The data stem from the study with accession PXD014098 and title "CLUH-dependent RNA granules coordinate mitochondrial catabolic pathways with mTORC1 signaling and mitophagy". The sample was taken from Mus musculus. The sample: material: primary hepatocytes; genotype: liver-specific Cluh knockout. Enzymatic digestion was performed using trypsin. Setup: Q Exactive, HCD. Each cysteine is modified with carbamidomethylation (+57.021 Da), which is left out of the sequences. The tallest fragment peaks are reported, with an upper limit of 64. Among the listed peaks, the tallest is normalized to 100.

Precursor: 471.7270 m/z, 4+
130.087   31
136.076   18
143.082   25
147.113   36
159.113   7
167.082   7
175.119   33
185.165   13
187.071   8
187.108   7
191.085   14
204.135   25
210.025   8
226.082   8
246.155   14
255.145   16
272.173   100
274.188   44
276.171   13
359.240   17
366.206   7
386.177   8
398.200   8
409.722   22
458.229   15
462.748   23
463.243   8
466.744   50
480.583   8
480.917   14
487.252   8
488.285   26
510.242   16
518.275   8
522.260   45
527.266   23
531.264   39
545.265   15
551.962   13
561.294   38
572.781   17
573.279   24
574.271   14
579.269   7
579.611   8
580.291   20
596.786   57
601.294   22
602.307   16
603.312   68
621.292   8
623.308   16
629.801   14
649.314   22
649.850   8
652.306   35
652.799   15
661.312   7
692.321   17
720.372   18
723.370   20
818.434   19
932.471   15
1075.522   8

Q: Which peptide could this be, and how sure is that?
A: FKEGTEMENSKDELAR [99%]

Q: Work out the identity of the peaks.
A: y1+ (175.12), internal EG (187.07), y2+ (246.16), b2+ (276.17), y3+ (359.24), y6++ (366.21), y10+++ (398.20), y7++ (409.72), y8-NH3++ (458.23), y8++ (466.74), y4+ (488.29), y9-H2O++ (522.26), y9++ (531.26), b5-H2O+ (545.27), y15+++ (579.61), y10++ (596.79), y5+ (603.31), y11-H2O++ (652.31), y11-NH3++ (652.80), y11++ (661.31), b6+ (692.32), y7+ (818.43), y8+ (932.47)

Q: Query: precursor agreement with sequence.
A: The m/z should be 471.7255 in theory, so the error is +3.1 ppm.

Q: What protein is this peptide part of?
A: Nucleotide exchange factor SIL1 (Sil1, Q9EPK6), residues 142 to 157.

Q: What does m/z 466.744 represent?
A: Ion: y8++. m/z: 466.744. Corresponds to the last 8 residues (NSKDELAR), charge 2+.